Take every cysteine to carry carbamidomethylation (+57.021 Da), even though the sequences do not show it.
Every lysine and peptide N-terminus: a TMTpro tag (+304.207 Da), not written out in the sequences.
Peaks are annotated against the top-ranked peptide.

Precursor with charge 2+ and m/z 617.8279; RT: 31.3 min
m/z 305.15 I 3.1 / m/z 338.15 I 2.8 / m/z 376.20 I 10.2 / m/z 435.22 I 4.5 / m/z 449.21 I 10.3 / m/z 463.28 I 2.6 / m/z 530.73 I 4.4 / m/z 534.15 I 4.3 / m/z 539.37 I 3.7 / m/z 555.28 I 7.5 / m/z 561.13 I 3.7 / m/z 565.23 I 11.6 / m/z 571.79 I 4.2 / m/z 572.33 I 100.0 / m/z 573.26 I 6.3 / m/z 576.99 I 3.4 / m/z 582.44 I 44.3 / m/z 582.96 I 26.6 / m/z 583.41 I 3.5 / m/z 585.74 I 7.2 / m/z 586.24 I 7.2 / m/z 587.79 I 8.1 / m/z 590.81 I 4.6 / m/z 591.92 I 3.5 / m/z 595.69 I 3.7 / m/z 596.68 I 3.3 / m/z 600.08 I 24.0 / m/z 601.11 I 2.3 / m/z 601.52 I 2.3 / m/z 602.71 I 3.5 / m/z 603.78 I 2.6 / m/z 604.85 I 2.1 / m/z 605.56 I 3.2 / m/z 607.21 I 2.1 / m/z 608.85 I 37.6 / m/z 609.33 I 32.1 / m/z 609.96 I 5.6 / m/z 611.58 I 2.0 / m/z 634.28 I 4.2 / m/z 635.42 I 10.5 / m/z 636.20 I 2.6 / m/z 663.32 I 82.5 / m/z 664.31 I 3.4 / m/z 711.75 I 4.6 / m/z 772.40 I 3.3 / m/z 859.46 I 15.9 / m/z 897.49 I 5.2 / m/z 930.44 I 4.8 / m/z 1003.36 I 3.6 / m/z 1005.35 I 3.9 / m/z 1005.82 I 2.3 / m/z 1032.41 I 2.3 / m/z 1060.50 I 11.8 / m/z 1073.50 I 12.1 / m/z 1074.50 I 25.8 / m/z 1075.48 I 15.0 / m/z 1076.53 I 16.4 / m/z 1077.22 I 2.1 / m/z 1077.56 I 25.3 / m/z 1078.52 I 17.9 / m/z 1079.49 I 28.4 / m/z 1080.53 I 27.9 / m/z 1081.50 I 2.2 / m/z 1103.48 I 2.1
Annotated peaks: {"y2+ +YR": 338.15, "y4+ +PH": 572.33, "y6+ +AE": 772.40, "y7+ +S": 859.46, "b1+ +A": 376.20, "b2+ +S": 463.28, "b4+ +AE": 663.32, "b6+ +PH": 897.49, "b6++": 449.21, "b7+ +Y": 1060.50, "y4-NH3+": 555.28, "a2+": 435.22, "prec-H2O++": 608.85, "y4+ isotope": 573.26, "b4+ isotope": 664.31}
Putative peptide: ASAEPHYR
Confidence: 99%
Modifications: only the fixed ones; Formula: C48[13C]7H84N14[15N]2O16; Calculated monoisotopic mass: 1233.6427 Da; Bond coverage: 5 of 7; Protein's organism: Streptomyces formicae; Observed mass: 1233.641 Da

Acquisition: The origin of the sample is Streptomyces formicae. Experimental condition: material: whole-cell biomass; medium: SFM agar; time: 5 days growth. Protease used: trypsin. Instrument used: Orbitrap Eclipse. Fragmentation used: CID. Low-resolution MS/MS; allow 0.5 m/z on fragment masses.